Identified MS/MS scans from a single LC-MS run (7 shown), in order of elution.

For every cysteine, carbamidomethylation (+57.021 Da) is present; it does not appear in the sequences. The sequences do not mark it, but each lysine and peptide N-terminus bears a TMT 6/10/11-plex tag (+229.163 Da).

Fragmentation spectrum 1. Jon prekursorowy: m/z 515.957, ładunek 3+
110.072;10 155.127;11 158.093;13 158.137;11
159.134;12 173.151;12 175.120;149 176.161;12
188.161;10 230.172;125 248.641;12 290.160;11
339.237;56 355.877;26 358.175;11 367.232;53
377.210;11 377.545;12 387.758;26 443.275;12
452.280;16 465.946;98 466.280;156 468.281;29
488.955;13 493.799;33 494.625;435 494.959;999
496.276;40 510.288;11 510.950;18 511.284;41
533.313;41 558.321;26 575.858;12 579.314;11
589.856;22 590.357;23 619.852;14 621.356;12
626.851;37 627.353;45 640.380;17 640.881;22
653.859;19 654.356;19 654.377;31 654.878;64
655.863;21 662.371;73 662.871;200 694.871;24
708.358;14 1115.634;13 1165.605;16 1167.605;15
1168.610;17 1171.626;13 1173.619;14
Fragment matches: Imm-H 110.072 | y1-NH3+ 158.093 | y1+ 175.120 | cleaved tag 230.172 | b2++ 248.641 | a1+ 339.237 | b1+ 367.232 | y4++ 387.758 | y5-H2O++ 443.275 | y5++ 452.280 | a2+ 468.281 | prec-CH4SO+++ 494.625 | b2+ 496.276 | b3-CH4SO+ 579.314 | b4-CH4SO+ 708.358 | y7-CH4SO+ 1115.634
Match: HEM(+15.99)EKLER
Certainty: 90%

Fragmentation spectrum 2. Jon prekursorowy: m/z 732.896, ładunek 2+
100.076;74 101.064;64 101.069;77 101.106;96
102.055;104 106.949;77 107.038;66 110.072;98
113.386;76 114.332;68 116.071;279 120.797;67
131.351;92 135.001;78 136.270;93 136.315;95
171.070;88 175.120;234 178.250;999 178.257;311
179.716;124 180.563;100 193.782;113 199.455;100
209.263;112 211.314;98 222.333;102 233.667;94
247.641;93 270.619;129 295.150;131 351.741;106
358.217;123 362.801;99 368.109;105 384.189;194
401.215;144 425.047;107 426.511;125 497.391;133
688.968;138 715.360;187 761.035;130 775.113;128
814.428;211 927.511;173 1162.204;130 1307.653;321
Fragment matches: Imm-E 102.055 | Imm-H 110.072 | y1+ 175.120 | y3-NH3+ 384.189 | y3+ 401.215 | b5+ 715.360 | b6+ 814.428 | b7+ 927.511
Match: NGANEVIHPER
Certainty: 99%

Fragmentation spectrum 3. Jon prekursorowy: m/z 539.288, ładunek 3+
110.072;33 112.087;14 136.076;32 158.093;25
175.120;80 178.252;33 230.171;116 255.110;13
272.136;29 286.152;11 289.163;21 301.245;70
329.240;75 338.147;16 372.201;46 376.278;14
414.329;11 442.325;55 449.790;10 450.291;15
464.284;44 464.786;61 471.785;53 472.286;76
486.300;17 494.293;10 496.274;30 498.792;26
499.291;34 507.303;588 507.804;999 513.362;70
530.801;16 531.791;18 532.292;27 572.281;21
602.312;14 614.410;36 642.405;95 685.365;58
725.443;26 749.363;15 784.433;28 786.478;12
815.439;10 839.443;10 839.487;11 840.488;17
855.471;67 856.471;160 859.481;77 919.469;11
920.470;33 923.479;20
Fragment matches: Imm-H 110.072 | Imm-R-NH3 112.087 | Imm-Y 136.076 | y1-NH3+ 158.093 | y1+ 175.120 | cleaved tag 230.171 | b2+ 496.274 | y7+ 815.439
Match: EHYAAGIQENVR
Certainty: 90%

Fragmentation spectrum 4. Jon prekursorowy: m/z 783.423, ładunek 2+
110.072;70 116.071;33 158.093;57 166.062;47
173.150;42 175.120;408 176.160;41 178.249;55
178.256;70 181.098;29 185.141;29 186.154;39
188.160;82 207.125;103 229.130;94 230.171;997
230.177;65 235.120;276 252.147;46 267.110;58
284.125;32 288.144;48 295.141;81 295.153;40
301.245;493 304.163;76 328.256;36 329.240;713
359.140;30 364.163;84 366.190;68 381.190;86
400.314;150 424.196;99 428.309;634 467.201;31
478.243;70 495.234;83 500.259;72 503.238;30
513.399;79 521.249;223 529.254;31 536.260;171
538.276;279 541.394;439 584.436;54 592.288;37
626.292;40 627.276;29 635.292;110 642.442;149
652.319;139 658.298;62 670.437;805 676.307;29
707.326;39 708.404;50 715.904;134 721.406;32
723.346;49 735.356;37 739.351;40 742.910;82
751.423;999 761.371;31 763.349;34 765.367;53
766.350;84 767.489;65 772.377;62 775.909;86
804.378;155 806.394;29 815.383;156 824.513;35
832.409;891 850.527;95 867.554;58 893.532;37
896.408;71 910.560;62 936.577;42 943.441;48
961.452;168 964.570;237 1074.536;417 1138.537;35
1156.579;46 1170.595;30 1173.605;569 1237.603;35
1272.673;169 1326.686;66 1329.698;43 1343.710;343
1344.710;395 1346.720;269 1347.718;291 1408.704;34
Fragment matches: Imm-H 110.072 | y1-NH3+ 158.093 | y1+ 175.120 | cleaved tag 230.171 | a1+ 301.245 | y2+ 304.163 | b1+ 329.240 | int(PM(+15.99)N) 359.140 | int(PHE) 364.163 | a2+ 400.314 | y3-NH3+ 424.196 | b2+ 428.309 | a3+ 513.399 | y4-NH3+ 521.249 | y4+ 538.276 | b3+ 541.394 | y5-NH3+ 635.292 | a4+ 642.442 | y5+ 652.319 | b4+ 670.437 | y6-CH4SO+ 735.356 | prec-CH4SO++ 751.423 | b5+ 767.489 | y7-CH4SO+ 832.409 | b6-CH4SO+ 850.527 | y7+ 896.408 | y8-CH4SO+ 961.452 | b7-CH4SO+ 964.570 | y9-CH4SO+ 1074.536 | y9+ 1138.537 | y10-CH4SO+ 1173.605 | y10+ 1237.603
Match: VVLEPM(+15.99)NPHER
Certainty: 99%

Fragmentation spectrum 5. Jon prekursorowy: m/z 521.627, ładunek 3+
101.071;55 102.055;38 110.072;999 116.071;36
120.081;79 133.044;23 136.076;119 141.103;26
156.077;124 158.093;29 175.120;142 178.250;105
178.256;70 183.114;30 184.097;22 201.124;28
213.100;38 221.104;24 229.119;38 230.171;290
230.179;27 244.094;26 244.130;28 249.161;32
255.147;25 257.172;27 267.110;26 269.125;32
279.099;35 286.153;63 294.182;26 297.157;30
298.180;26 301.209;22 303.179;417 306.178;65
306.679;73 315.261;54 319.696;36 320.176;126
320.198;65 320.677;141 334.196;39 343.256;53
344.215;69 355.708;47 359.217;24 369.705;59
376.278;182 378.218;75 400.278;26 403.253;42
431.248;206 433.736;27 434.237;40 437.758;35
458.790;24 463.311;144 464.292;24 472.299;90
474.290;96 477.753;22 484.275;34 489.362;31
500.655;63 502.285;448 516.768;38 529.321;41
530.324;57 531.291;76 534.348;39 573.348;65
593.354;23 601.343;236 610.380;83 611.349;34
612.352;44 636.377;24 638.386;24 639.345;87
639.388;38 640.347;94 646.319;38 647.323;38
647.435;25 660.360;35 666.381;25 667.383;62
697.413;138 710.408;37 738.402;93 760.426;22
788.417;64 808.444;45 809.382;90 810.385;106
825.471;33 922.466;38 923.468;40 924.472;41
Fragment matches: Imm-Q 101.071 | Imm-E 102.055 | Imm-H 110.072 | Imm-F 120.081 | cleaved tag 230.171 | a1+ 315.261 | b1+ 343.256 | b4++ 369.705 | y1+ 376.278 | b5++ 433.736 | y2+ 463.311 | b2+ 472.299 | a3+ 573.348 | y3-NH3+ 593.354 | b3+ 601.343 | y3+ 610.380 | y4+ 697.413 | a4+ 710.408 | b4+ 738.402 | y5-NH3+ 808.444 | y5+ 825.471
Match: IEEHQSFSK
Certainty: 99%

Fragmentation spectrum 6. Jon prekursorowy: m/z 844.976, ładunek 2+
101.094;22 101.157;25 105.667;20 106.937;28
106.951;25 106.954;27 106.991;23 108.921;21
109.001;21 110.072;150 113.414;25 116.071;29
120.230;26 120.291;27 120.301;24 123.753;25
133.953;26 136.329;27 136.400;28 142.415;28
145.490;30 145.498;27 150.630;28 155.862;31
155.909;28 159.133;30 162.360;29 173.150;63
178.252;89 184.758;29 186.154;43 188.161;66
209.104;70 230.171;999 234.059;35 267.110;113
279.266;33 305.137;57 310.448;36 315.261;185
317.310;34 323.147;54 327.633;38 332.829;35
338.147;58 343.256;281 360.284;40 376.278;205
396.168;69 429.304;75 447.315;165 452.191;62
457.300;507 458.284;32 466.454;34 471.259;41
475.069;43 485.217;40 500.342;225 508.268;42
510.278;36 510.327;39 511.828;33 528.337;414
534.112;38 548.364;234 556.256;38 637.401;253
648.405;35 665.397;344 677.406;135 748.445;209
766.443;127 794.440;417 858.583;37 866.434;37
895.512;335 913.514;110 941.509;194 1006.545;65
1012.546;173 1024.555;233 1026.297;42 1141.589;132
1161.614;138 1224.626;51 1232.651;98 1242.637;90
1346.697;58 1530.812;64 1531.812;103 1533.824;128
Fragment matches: Imm-H 110.072 | int(AH) 209.104 | cleaved tag 230.171 | int(HE) 267.110 | a1+ 315.261 | int(NAH) 323.147 | int(AHE) 338.147 | b1+ 343.256 | y1+ 376.278 | a2+ 429.304 | y2+ 447.315 | int(NAHE) 452.191 | b2+ 457.300 | b6++ 471.259 | int(AHEF) 485.217 | a3+ 500.342 | b3-H2O+ 510.327 | b3+ 528.337 | y3+ 548.364 | a4+ 637.401 | b4+ 665.397 | y4+ 677.406 | y5+ 748.445 | a5+ 766.443 | b5+ 794.440 | y6+ 895.512 | a6+ 913.514 | b6+ 941.509 | y7-H2O+ 1006.545 | b7+ 1012.546 | y7+ 1024.555 | b8+ 1141.589 | y8+ 1161.614 | b9-H2O+ 1224.626 | y9+ 1232.651 | b9+ 1242.637 | y10+ 1346.697
Match: LNAHEFAETAK
Certainty: 99%

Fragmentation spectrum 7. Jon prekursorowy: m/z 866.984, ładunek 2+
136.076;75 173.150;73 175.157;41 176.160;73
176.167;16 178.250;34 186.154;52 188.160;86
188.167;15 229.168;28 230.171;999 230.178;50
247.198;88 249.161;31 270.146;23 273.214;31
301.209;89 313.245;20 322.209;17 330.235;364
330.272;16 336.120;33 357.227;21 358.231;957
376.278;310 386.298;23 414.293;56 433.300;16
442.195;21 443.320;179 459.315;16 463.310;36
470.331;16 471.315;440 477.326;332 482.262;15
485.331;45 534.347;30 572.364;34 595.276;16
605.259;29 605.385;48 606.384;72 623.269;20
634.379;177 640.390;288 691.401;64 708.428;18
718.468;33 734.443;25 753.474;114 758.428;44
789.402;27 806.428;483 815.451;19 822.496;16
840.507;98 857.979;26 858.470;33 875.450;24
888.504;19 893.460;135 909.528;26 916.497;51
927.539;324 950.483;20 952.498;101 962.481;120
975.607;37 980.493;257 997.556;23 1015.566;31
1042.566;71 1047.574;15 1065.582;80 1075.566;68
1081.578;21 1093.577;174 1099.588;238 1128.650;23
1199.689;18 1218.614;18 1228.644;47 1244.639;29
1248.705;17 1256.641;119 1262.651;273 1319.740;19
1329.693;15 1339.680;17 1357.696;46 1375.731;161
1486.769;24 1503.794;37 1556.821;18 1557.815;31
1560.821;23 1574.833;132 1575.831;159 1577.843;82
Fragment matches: Imm-Y 136.076 | cleaved tag 230.171 | a1+ 330.235 | int(YGD) 336.120 | b1+ 358.231 | y1+ 376.278 | a2+ 443.320 | y2-H2O+ 459.315 | b2+ 471.315 | y2+ 477.326 | a3+ 606.384 | b3+ 634.379 | y3+ 640.390 | b4+ 691.401 | y4+ 753.474 | b5-NH3+ 789.402 | b5+ 806.428 | y5-H2O+ 822.496 | y5+ 840.507 | prec-H2O++ 857.979 | prec-NH3++ 858.470 | b6-H2O+ 875.450 | b6+ 893.460 | y6-H2O+ 909.528 | y6+ 927.539 | a7+ 952.498 | b7-H2O+ 962.481 | b7+ 980.493 | y7+ 1042.566 | a8+ 1065.582 | b8-H2O+ 1075.566 | y8-H2O+ 1081.578 | b8+ 1093.577 | y8+ 1099.588 | a9+ 1228.644 | y9-H2O+ 1244.639 | b9+ 1256.641 | y9+ 1262.651 | a10+ 1329.693 | b10-H2O+ 1339.680 | b10+ 1357.696 | y10+ 1375.731
Match: QIYGDSSLYTK
Certainty: 99%

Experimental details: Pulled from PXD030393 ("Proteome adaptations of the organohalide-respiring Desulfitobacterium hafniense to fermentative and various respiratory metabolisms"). Organism of origin: Desulfitobacterium hafniense DCB-2. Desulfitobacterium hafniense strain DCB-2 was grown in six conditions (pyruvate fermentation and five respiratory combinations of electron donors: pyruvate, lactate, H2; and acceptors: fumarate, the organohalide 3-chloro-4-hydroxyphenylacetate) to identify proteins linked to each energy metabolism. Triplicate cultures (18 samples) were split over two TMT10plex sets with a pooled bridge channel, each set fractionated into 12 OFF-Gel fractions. Experimental condition: strain: DCB-2; material: cells; extract: OFF-Gel peptide fraction; fraction: 05. Proteins were cut into peptides with trypsin. The measurements used Orbitrap Fusion Lumos as the mass spectrometer and HCD for fragmentation.